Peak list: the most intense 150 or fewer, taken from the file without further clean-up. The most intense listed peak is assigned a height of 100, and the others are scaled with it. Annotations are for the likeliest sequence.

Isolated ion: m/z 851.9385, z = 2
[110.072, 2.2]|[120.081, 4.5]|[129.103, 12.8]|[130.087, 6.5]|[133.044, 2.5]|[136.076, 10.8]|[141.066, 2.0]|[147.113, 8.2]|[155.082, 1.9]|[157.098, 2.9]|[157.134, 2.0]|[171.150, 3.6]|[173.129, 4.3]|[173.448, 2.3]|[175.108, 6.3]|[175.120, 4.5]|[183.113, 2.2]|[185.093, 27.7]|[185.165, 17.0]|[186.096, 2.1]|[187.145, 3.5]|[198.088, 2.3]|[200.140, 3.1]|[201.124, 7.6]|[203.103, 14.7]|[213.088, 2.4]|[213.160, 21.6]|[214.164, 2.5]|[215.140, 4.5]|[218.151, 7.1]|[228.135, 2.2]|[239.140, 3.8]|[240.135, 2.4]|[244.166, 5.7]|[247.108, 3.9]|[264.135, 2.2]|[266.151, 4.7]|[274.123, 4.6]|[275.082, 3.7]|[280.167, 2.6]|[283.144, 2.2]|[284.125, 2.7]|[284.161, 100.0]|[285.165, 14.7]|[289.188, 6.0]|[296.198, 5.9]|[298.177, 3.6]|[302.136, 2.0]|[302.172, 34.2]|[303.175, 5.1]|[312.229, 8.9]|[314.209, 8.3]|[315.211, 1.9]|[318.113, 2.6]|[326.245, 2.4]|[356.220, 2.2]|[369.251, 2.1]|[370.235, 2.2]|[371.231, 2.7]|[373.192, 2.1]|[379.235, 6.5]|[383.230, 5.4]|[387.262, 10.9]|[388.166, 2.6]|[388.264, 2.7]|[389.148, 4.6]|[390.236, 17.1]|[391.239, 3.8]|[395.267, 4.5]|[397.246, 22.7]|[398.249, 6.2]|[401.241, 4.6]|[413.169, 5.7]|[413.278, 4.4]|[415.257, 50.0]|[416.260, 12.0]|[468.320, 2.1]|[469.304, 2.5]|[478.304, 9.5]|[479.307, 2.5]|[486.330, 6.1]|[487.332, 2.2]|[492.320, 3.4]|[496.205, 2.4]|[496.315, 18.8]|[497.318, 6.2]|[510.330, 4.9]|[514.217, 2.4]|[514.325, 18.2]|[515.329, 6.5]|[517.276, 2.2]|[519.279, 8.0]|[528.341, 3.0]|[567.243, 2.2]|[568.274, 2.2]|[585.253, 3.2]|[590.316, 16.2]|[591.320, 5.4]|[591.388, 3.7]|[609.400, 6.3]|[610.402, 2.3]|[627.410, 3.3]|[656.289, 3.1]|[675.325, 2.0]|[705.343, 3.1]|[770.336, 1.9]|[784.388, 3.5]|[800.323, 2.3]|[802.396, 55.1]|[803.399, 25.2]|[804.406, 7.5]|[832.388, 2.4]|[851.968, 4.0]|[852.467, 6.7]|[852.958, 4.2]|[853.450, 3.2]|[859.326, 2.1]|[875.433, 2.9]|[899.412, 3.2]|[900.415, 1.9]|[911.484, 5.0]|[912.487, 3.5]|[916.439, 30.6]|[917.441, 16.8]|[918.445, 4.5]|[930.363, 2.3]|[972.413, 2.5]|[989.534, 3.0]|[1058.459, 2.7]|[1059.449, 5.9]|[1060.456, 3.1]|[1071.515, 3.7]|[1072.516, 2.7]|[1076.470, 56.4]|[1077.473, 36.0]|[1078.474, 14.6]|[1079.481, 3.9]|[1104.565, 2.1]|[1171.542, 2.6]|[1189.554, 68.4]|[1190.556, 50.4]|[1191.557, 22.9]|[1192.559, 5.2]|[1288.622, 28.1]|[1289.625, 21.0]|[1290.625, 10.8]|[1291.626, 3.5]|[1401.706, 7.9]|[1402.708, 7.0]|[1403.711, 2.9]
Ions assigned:
| m/z | ion |
|---|---|
| 284.161 | b3-18 |
| 1189.554 | y11 |
| 1076.470 | y10 |
| 802.396 | y8 |
| 1190.556 | y11 isotope |
| 415.257 | b4 |
| 1077.473 | y10 isotope |
| 302.172 | b3 |
| 916.439 | y9 |
| 1288.622 | y12 |
| 185.093 | b2-18 |
| 803.399 | y8 isotope |
| 1191.557 | y11 2nd isotope |
| 397.246 | b4-18 |
| 213.160 | int(VL) |
| 1289.625 | y12 isotope |
| 496.315 | b5-18 |
| 514.325 | b5 |
| 390.236 | y4 |
| 185.165 | int(VL-28) |
| 917.441 | y9 isotope |
| 590.316 | y6 |
| 285.165 | b3-18 isotope |
| 203.103 | b2 |
| 1078.474 | y10 2nd isotope |
| 129.103 | y1-18 |
| 416.260 | b4 isotope |
| 387.262 | a4 |
| 1290.625 | y12 2nd isotope |
| 312.229 | int(VLV) |
| 314.209 | int(TVL) |
| 147.113 | y1 |
| 519.279 | y5 |
| 1401.706 | y13 |
| 201.124 | y2-17 |
| 804.406 | y8 2nd isotope |
| 218.151 | y2 |
| 1402.708 | y13 isotope |
| 515.329 | b5 isotope |
| 130.087 | y1-17 |
| 175.108 | a2 |
| 609.400 | b6-18 |
| 398.249 | b4-18 isotope |
| 497.318 | b5-18 isotope |
| 486.330 | a5 |
| 289.188 | y3 |
| 296.198 | int(TVL-18) |
| 1059.449 | y10-17 |
| 413.169 | int(PDAE) |
| 591.320 | y6 isotope |
| 1192.559 | y11 3rd isotope |
| 303.175 | b3 isotope |
| 274.123 | int(LC[Carbamidomethyl]) |
| 918.445 | y9 2nd isotope |
| 413.278 | int(TVLV) |
| 1079.481 | y10 3rd isotope |
| 391.239 | y4 isotope |
| 275.082 | int(C[Carbamidomethyl]N) |
| 1291.626 | y12 3rd isotope |
| 784.388 | y8-18 |
| 627.410 | b6 |
| 899.412 | y9-17 |
| 585.253 | int(PDAETA) |
| 705.343 | y7 |
| 200.140 | y2-18 |
| 1060.456 | y10-17 isotope |
| 1403.711 | y13 2nd isotope |
| 284.125 | int(PDA) |
| 388.264 | a4 isotope |
| 1058.459 | y10-18 |
| 388.166 | int(LC[Carbamidomethyl]N) |
| 1171.542 | y11-18 |
| 133.044 | imm(C(cam)) |
| 214.164 | int(VL) isotope |
| 213.088 | int(PD) |
| 326.245 | int(LVL) |
| 514.217 | int(PDAET) |
| 610.402 | b6-18 isotope |
| 487.332 | a5 isotope |
| 373.192 | int(VLC[Carbamidomethyl]) |
| 186.096 | b2-18 isotope |
| 302.136 | int(AET) |
| 900.415 | y9-17 isotope |
| 315.211 | int(TVL) isotope |
Peptide candidates:
  TTVLVLC[Carbamidomethyl]NPDAETAAK (firm)
Chemical formula: C72H123N19O26S; Monoisotopic mass: 1701.8607 Da; Precursor error: +1.0 ppm; Matched intensity: 83%; Bonds covered: 14 of 15; Measured neutral mass: 1701.862 Da

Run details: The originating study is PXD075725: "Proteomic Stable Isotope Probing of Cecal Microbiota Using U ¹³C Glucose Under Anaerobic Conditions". Sample conditions: organism: mouse cecal microbiota; treatment: 100% U-13C glucose labelling; medium: deoxygenated M9 medium with 0.3 g/L sodium thioglycolate; setting: anaerobic incubation. Proteolytic enzyme: trypsin. Acquisition: HCD on Orbitrap Fusion Lumos.